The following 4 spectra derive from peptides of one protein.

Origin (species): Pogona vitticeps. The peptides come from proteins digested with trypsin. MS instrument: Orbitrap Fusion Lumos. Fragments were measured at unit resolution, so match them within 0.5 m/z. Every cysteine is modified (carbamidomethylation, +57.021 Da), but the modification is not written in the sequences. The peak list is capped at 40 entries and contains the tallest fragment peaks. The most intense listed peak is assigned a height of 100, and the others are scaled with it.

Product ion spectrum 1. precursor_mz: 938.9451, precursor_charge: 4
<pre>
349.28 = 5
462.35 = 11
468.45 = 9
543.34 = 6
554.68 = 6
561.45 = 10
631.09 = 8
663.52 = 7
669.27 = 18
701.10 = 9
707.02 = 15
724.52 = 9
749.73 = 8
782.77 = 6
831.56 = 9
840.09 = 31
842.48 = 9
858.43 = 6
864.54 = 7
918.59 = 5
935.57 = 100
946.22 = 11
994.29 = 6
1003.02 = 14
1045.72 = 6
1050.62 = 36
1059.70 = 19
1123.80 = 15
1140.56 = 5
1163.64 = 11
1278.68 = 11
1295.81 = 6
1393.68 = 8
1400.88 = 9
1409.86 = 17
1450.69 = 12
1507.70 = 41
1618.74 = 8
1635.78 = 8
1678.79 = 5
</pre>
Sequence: HGGYKPSDQHKTDLNPDNLQGGDDLDPNYVLSSR, probability 0.99
Ions assigned:
  349.28 y3
  462.35 y4
  468.45 y8^2
  543.34 b5
  561.45 y5
  669.27 b18^3 or b12^2
  707.02 b19^3
  724.52 y6
  749.73 b20^3
  840.09 b15^2
  842.48 b8
  918.59 y8-17
  935.57 y8
  946.22 b17^2
  1003.02 b18^2
  1050.62 y9
  1059.70 b19^2
  1123.80 b20^2
  1163.64 y10
  1278.68 y11
  1295.81 b24^2
  1393.68 y12
  1400.88 b26-18^2
  1409.86 b26^2
  1450.69 y13
  1507.70 y14
  1618.74 y15-17
  1635.78 y15
  1678.79 b15

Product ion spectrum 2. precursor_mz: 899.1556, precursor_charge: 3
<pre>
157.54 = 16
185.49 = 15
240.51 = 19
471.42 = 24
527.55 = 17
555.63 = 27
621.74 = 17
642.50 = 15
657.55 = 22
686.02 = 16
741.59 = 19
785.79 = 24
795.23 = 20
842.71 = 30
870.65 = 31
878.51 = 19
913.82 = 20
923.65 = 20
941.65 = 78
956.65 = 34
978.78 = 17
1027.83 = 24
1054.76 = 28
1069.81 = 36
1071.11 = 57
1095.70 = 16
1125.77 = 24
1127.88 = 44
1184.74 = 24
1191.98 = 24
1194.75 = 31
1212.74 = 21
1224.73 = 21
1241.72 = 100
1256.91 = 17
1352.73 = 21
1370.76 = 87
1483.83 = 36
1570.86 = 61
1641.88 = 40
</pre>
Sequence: AIEKLSVEALASLEGDLNGKYYALK, probability 0.99
Ions assigned:
  185.49 b2
  471.42 b9^2
  527.55 a5
  555.63 b5
  621.74 y11^2
  642.50 b6
  657.55 y5
  686.02 y12^2
  741.59 b7
  785.79 y6 or y14^2
  795.23 y22^3
  842.71 y7
  870.65 b8 or b17^2
  913.82 y17^2
  923.65 b9-18
  941.65 b9
  956.65 y8
  1027.83 y19^2
  1054.76 b10
  1069.81 y9
  1071.11 y20^2
  1125.77 b11
  1127.88 y21^2
  1184.74 y10
  1191.98 y22^2
  1194.75 b12-18
  1212.74 b12
  1224.73 y11-17
  1241.72 y11
  1352.73 y12-18
  1370.76 y12
  1483.83 y13
  1570.86 y14
  1641.88 y15

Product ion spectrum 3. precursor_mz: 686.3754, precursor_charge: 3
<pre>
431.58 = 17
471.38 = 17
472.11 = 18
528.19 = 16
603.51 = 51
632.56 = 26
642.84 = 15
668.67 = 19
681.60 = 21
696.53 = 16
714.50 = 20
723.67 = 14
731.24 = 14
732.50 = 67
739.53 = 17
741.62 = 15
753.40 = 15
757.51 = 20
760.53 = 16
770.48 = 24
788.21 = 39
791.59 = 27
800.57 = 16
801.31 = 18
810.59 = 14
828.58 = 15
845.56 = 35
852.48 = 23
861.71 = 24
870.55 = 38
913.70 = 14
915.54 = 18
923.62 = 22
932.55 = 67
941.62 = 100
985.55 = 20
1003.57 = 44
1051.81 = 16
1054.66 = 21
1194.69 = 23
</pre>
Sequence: AIEKLSVEALASLEGDLNGK, probability 0.99
Ions assigned:
  471.38 b9^2
  528.19 b10^2
  603.51 y6
  714.50 y7-18
  732.50 y7
  741.62 b7
  845.56 y8
  852.48 b8-18
  861.71 b17-18^2
  870.55 b8 or b17^2
  915.54 y9-17
  923.62 b9-18
  932.55 y9
  941.62 b9
  1003.57 y10
  1054.66 b10

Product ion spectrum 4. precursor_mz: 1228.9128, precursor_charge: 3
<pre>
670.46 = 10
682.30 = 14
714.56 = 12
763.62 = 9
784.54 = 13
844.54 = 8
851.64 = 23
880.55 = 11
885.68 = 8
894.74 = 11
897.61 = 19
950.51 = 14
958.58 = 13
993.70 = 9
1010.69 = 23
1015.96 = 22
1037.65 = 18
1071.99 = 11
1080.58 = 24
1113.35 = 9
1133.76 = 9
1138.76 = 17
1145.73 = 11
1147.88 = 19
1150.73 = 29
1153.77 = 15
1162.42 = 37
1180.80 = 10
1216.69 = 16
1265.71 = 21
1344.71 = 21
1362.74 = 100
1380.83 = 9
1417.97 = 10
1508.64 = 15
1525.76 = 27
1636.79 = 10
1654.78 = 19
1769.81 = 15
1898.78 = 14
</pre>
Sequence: PFSNSHNLLKKNFCVEDEYPDLSVHNNHMAK, probability 0.99
Ions assigned:
  670.46 b6
  682.30 y12^2 or b12-18^2
  714.56 y6
  784.54 b7
  844.54 b14^2
  851.64 y7
  880.55 b8-17
  897.61 b8
  950.51 y8
  958.58 b16^2
  993.70 b9-17
  1010.69 b9
  1015.96 b17^2
  1037.65 y9
  1071.99 b18-18^2 or b18-17^2
  1080.58 b18^2
  1133.76 y10-17
  1138.76 b10
  1147.88 y29^3
  1150.73 y10
  1162.42 b19^2
  1265.71 y11
  1344.71 y12-18
  1362.74 y12
  1380.83 b12
  1417.97 b24^2
  1508.64 y25^2
  1525.76 y13
  1636.79 y14-18
  1654.78 y14
  1769.81 y15 or b30^2
  1898.78 y16

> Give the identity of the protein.
creatine kinase (CKB, A0A6J0V223).

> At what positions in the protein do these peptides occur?
PFSNSHNLLKKNFCVEDEYPDLSVHNNHMAK (2-32), HGGYKPSDQHKTDLNPDNLQGGDDLDPNYVLSSR (97-130), AIEKLSVEALASLEGDLNGK (153-172), AIEKLSVEALASLEGDLNGKYYALK (153-177).

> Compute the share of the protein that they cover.
Coverage: 90 of 381 residues, 24%.